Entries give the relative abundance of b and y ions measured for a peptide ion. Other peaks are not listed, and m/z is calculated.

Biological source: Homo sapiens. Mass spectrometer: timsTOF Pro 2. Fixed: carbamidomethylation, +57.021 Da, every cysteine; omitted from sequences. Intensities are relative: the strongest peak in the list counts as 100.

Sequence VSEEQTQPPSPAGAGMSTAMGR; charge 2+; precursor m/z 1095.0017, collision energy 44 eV
  316.1503(21) b3
  363.1809(21) y3
  434.2180(29) y4
  535.2657(63) y5
  573.2515(48) b5
  622.2977(88) y6
  674.2991(57) b6
  753.3382(56) y7
  802.3577(100) b7
  810.3597(51) y8
  881.3968(12) y9
  899.4105(11) b8
  938.4183(10) y10
  1083.4952(38) b10
  1106.5082(10) y12
  1180.5481(22) b11
  1251.5852(11) b12
  1387.6456(66) y15
  1515.7042(32) y16
  1567.7057(10) b16
  1616.7520(24) y17
  1654.7377(49) b17

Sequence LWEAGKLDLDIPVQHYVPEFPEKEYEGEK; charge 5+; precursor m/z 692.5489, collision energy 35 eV
  300.1707(74) b2
  333.1768(30) y3
  506.2351(14) y8(2+)
  554.7615(91) y9(2+)
  625.2828(38) y5
  628.2957(99) y10(2+)
  685.3668(95) b6
  725.9006(55) b13(2+)
  741.3434(38) y12(2+)
  754.3254(13) y6
  882.4203(77) y7
  940.9387(30) y15(2+)
  1011.4630(100) y8
  1103.0286(52) y18(2+)
  1108.5157(31) y9
  1384.6267(31) y11
  1481.6794(14) y12

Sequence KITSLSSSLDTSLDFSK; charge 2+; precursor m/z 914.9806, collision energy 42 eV
  496.2402(43) y4
  609.3243(97) y5
  804.4462(39) b8
  917.5302(75) b9
  1220.6368(100) b12
  1333.7209(59) b13

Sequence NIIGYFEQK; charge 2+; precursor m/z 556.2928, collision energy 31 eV
  228.1343(49) b2
  275.1714(74) y2
  341.2183(56) b3
  404.2140(41) y3
  551.2824(99) y4
  714.3457(18) y5
  771.3672(93) y6
  884.4512(100) y7

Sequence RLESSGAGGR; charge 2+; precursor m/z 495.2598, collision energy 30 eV
  360.1990(62) y4
  417.2205(79) y5
  486.2671(68) b4
  573.2991(58) b5
  701.3577(57) b7
  815.4006(68) b9
  833.4112(100) y9

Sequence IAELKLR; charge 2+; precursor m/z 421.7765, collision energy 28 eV
  288.2030(6) y2
  416.2980(31) y3
  427.2551(19) b4
  529.3820(93) y4
  555.3501(26) b5
  658.4246(100) y5

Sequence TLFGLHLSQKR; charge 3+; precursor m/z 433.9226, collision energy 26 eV
  303.2139(21) y2
  316.1979(10) y5(2+)
  335.1896(22) b6(2+)
  384.7274(46) y6(2+)
  431.2725(22) y3
  469.7802(100) y8(2+)
  518.3045(68) y4
  543.3143(47) y9(2+)
  631.3886(61) y5
  768.4475(39) y6
  938.5530(11) y8

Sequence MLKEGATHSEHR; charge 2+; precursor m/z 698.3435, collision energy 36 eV
  312.1779(23) y2
  630.3279(18) b6
  894.4177(100) y8
  1023.4603(18) y9
  1084.5092(43) b10

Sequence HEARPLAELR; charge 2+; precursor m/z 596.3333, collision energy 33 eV
  288.2030(100) y2
  488.2827(86) y4
  698.4196(26) y6
  775.4210(82) b7
  904.4636(11) b8
  1017.5476(43) b9

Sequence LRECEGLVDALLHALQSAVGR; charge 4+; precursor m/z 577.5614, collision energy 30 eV
  373.1685(66) b6(2+)
  402.2459(12) y4
  429.7105(30) b7(2+)
  469.7620(40) y9(2+)
  489.2780(92) y5
  526.3040(73) y10(2+)
  559.2657(43) b4
  582.8460(14) y11(2+)
  617.3365(53) y6
  618.3646(37) y12(2+)
  675.8781(36) y13(2+)
  688.3083(28) b5
  725.4122(45) y14(2+)
  730.4206(100) y7
  745.3298(90) b6
  801.4577(33) y8
  858.4138(39) b7
  938.5167(60) y9
  1051.6007(61) y10
  1072.5092(27) b9

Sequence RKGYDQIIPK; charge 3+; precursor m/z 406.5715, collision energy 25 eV
  310.6612(53) b5(2+)
  342.2248(33) b3
  431.2325(100) b7(2+)
  505.2881(10) b4
  620.3151(55) b5
  748.3737(32) b6
  861.4577(24) b7

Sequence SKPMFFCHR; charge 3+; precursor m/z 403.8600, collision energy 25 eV
  296.1516(16) b5(2+)
  312.1779(100) y2
  383.6763(78) y5(2+)
  472.2085(36) y3
  619.2769(92) y4
  766.3453(80) y5
  897.3858(84) y6
  898.3950(50) b7